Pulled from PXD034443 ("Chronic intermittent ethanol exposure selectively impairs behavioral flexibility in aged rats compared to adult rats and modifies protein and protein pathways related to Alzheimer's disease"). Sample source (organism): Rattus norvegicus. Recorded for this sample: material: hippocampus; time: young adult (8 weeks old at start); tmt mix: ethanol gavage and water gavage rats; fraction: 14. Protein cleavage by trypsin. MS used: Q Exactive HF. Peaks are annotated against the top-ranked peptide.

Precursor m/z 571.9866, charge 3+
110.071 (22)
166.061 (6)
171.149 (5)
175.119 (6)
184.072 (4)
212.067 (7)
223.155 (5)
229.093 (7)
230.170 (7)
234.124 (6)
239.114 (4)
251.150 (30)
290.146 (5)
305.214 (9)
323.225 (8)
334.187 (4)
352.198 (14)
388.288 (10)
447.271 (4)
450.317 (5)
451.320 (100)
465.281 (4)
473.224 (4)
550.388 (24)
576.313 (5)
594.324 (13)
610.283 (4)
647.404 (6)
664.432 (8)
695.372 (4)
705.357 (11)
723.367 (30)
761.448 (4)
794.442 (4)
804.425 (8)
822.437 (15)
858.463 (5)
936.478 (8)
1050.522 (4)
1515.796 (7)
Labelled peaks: 451.320 y1, 550.388 y2, 664.432 y3, 251.150 b2, 352.198 b3, 465.281 b4, 594.324 b5, 723.367 b6, 822.437 b7, 936.478 b8, 1050.522 b9, 647.404 y3-NH3, 761.448 y4-NH3, 334.187 b3-H2O, 447.271 b4-H2O, 576.313 b5-H2O, 705.357 b6-H2O, 804.425 b7-H2O, 223.155 a2, 695.372 a6, 794.442 a7, 229.093 int(NN), 239.114 int(HT), 473.224 int(TLEE), 110.071 Imm-H, 305.214 cleaved tag
Candidates:
1) LHTLEEVNNNVK(tmtpro), 0.99
Modifications: a TMTpro tag on K12
Mass error: -0.1 ppm
Measured neutral mass: 1712.938 Da
Order not fixed by the main ion series: L1-H2